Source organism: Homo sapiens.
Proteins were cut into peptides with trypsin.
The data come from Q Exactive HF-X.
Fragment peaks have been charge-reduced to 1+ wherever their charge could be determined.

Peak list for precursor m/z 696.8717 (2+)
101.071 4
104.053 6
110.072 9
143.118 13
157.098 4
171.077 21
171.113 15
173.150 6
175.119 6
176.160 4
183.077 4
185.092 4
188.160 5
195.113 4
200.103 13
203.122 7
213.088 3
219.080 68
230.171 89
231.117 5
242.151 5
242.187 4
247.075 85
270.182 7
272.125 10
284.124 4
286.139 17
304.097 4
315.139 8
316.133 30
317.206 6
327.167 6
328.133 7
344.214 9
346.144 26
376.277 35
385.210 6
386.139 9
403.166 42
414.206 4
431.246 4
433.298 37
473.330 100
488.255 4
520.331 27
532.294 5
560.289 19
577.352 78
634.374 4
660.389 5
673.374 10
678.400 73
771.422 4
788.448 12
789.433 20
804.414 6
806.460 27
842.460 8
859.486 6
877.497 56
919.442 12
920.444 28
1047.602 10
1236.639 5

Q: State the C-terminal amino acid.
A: K = lysine.

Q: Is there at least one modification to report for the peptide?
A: Yes, namely a TMT 6/10/11-plex tag on K12.

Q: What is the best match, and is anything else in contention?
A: DMVGIAQTGSGK[TMT6plex]
Confidence: 99%

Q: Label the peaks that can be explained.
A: 230.171 whole tag; 247.075 b2; 577.352 y4; 678.400 y5; 219.080 a2; 877.497 y7; 403.166 b4; 433.298 y2; 376.277 y1; 520.331 y3; 806.460 y6; 346.144 b3; 789.433 y6-NH3; 171.113 internal GI; 143.118 internal GI-CO; 200.103 internal AQ; 788.448 y6-H2O; 1047.602 y9; 270.182 internal VGI; 328.133 b3-H2O; 203.122 internal MV-CO; 104.053 M immonium; 859.486 y7-H2O; 231.117 internal MV; 660.389 y5-H2O; 242.151 internal GIA; 101.071 Q immonium; 157.098 internal VG

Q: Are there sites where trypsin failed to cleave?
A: None.

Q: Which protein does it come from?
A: Probable ATP-dependent RNA helicase DDX17 (DDX17, Q92841), residues 210 to 221.

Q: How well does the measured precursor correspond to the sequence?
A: That is an error of +0.5 ppm, since the calculated m/z is 696.8714.

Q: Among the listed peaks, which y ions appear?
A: y1, y2, y3, y4, y5, y6, y7 and y9.